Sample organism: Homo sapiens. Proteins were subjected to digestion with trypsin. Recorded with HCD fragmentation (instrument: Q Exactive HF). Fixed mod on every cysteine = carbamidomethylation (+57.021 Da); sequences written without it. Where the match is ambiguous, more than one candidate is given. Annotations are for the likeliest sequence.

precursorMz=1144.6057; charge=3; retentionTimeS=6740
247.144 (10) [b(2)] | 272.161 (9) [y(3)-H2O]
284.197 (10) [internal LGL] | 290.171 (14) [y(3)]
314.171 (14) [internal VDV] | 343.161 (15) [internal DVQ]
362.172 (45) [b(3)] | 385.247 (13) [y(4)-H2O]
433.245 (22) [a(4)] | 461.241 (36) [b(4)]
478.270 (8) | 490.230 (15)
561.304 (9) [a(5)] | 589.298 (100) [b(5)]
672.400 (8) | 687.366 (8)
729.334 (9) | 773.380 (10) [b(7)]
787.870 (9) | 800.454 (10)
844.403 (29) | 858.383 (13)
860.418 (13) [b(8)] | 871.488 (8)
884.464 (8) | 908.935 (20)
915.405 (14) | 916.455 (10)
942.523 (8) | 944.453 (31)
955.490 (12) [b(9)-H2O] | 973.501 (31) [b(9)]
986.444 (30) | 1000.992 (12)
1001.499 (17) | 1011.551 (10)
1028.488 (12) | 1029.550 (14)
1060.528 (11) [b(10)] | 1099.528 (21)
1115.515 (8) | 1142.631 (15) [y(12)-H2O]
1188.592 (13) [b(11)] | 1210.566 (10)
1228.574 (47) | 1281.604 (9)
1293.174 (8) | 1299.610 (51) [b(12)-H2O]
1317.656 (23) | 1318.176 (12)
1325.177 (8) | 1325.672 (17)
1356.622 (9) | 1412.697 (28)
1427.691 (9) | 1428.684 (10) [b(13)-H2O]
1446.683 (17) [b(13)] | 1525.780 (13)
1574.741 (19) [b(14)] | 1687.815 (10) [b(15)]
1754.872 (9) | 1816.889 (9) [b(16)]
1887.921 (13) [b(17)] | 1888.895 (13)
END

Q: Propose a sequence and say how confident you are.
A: FVDVQPSSLSQEEQLEAILSAAIQTSSLGLLTG, confident